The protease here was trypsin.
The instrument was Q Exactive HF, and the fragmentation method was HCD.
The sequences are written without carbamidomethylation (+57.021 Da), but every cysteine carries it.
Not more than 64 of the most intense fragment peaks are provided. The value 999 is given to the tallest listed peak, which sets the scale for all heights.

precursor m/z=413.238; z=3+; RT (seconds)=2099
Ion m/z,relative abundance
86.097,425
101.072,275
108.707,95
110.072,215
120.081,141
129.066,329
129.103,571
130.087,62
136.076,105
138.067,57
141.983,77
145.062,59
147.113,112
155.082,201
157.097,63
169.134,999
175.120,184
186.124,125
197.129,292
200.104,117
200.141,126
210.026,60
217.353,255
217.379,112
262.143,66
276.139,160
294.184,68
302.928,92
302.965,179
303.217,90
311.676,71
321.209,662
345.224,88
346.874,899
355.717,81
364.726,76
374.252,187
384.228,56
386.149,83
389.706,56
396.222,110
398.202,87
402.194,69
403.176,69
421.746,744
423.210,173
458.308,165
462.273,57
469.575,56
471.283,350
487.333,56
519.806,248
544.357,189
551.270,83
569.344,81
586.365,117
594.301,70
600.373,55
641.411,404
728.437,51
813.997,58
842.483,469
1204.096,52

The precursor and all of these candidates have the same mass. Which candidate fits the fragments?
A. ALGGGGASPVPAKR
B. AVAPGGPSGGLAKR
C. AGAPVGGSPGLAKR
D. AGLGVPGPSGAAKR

Result: C, AGAPVGGSPGLAKR. Matches (b and y ions) = 3 for A, 8 for B, 16 for C and 4 for D.

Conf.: 0.99
What each peak is: 86.10 is immonium L/I, 101.07 is a2, 129.07 is b2, 129.10 is int VG-CO, 145.06 is int GS, 155.08 is int PG, 157.10 is int VG, 169.13 is int PV-CO, 175.12 is y1, 197.13 is int PV, 200.10 is b3, 200.14 is int AK, 303.22 is y2, 321.21 is y6++, 346.87 is y11+++, 355.72 is y7-H2O++, 364.73 is y7++, 374.25 is y3, 384.23 is y8-H2O++, 396.22 is b5, 398.20 is int PVGGS, 421.75 is y9++, 462.27 is y10-H2O++, 471.28 is y10++, 487.33 is y4, 519.81 is y11++, 544.36 is y5, 641.41 is y6, 728.44 is y7, 842.48 is y9